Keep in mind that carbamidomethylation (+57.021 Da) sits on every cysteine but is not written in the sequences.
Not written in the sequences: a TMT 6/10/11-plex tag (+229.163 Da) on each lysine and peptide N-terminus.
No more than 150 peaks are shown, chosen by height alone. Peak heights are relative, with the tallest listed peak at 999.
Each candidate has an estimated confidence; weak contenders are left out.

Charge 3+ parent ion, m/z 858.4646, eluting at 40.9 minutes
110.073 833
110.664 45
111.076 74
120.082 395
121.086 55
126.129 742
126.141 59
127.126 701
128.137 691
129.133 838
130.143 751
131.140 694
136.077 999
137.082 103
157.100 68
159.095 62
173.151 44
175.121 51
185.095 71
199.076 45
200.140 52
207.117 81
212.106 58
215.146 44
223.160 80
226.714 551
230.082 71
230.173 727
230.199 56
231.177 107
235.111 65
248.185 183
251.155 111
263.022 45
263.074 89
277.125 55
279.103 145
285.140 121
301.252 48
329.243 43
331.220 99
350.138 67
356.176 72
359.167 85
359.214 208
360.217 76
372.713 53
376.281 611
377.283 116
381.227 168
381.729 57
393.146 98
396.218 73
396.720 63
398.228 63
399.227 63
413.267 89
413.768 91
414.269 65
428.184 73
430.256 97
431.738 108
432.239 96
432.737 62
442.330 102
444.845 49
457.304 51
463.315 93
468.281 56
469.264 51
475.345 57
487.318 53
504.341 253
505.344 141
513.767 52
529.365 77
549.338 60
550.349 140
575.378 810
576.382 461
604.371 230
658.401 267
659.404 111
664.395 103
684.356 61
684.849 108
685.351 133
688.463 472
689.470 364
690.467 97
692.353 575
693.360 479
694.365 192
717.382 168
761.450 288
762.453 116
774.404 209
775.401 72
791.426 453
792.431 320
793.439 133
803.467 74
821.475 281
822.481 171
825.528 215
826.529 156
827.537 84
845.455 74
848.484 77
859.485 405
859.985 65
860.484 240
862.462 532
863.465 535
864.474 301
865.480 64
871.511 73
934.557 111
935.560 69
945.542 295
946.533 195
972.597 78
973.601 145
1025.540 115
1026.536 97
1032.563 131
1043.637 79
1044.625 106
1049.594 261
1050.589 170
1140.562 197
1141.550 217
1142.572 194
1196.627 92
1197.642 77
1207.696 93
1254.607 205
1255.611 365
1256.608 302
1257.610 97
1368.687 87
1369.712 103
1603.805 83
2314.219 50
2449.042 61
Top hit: EAFDVAYDNIYAFHLAQK (99%)
Chemical formula: C115[13C]8H179N25[15N]2O33; Theoretical neutral mass: 2572.3368 Da; Precursor mass error: +13.7 ppm; Intensity explained: 66%; Backbone bonds with an ion: 15 of 17; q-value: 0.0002; Observed mass: 2572.372 Da; Stretches of unproven order: F3-D4, I10-Y11
Peaks accounted for:
110.07  imm(H)
111.08  imm(H) isotope
120.08  imm(F)
121.09  imm(F) isotope
126.13  reporter
127.13  reporter
128.14  reporter
129.13  reporter
130.14  reporter
131.14  reporter
136.08  imm(Y)
137.08  imm(Y) isotope
207.12  AY-CO internal
223.16  HL-CO internal
230.08  DN internal
230.17  cleaved tag
231.18  cleaved tag isotope
235.11  AY internal
251.16  HL internal
279.10  YD internal
285.14  FH internal
331.22  a1
350.14  AYD internal
356.18  AFH internal
359.21  b1
360.22  b1 isotope
376.28  y1
377.28  y1 isotope
393.15  YDN internal
398.23  FHL internal
413.27  y5 2+
413.77  y5 2+ isotope
414.27  y5 2+ 2nd isotope
430.26  b2
469.26  AFHL internal
487.32  y2-NH3
504.34  y2
505.34  y2 isotope
549.34  a3
575.38  y3
576.38  y3 isotope
688.46  y4
689.47  y4 isotope
690.47  y4 2nd isotope
692.35  b4
693.36  b4 isotope
694.37  b4 2nd isotope
791.43  b5
792.43  b5 isotope
793.44  b5 2nd isotope
825.53  y5
826.53  y5 isotope
827.54  y5 2nd isotope
862.46  b6
863.47  b6 isotope
864.47  b6 2nd isotope
865.48  b6 3rd isotope
972.60  y6
1025.54  b7
1026.54  b7 isotope
1043.64  y7
1140.56  b8
1141.55  b8 isotope
1142.57  b8 2nd isotope
1254.61  b9

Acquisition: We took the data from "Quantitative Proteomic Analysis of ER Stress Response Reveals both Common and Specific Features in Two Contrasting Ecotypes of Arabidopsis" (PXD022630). In terms of species, the sample is from Arabidopsis thaliana. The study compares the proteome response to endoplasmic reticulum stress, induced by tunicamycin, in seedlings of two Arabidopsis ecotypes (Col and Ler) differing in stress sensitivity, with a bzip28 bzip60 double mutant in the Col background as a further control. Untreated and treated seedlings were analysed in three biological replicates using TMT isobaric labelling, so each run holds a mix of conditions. Enzyme: trypsin. Instrument and fragmentation method: Q Exactive, HCD.